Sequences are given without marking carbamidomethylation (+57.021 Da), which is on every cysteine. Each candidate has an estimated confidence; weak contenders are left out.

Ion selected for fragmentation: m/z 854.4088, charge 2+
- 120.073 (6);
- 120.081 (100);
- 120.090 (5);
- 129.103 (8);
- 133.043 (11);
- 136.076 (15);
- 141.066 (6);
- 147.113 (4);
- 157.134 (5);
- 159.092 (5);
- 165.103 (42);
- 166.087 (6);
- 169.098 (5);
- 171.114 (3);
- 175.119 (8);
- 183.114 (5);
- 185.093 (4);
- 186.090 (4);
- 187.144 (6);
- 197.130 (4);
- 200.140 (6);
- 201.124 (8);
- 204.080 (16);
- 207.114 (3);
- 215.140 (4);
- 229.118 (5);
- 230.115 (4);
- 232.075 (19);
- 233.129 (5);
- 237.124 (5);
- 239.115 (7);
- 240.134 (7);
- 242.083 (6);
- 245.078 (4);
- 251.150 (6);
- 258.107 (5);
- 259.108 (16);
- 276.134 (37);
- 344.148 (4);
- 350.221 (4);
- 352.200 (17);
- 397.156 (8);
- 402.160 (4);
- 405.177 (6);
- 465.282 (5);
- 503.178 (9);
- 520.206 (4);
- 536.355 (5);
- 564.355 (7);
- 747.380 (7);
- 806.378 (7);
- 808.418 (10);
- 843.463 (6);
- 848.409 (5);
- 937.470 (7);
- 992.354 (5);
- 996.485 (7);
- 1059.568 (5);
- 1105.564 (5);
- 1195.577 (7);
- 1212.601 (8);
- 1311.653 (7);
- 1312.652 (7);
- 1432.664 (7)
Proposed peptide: FQEDEVLTHLVCAF [firm, 99%]
Modified residues: only the fixed ones; Calculated mass: 1706.7974 Da; Precursor mass error: +3.3 ppm; Share of listed intensity explained: 47%; Bond coverage: 8 of 13; Neutral mass: 1706.803 Da; Specificity: one end was not made by the enzyme; Residues the ladder does not order: F1-Q2, V6-L10
Interpreted peaks: immonium F = 120.08, immonium C(cam) = 133.04, y(1) = 166.09, y(2) = 237.12, b(2)-NH3 = 259.11, b(2) = 276.13, internal DEV = 344.15, internal HLV = 350.22, internal LTH = 352.20, y(3) = 397.16, b(3) = 405.18, internal LTHL = 465.28, b(4)-NH3 = 503.18, b(4) = 520.21, y(9) = 1059.57, b(10)-NH3 = 1195.58, b(10) = 1212.60, b(11) = 1311.65, b(11) iso1 = 1312.65, y(12) = 1432.66

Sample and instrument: The protease used was trypsin. Fragmentation by HCD.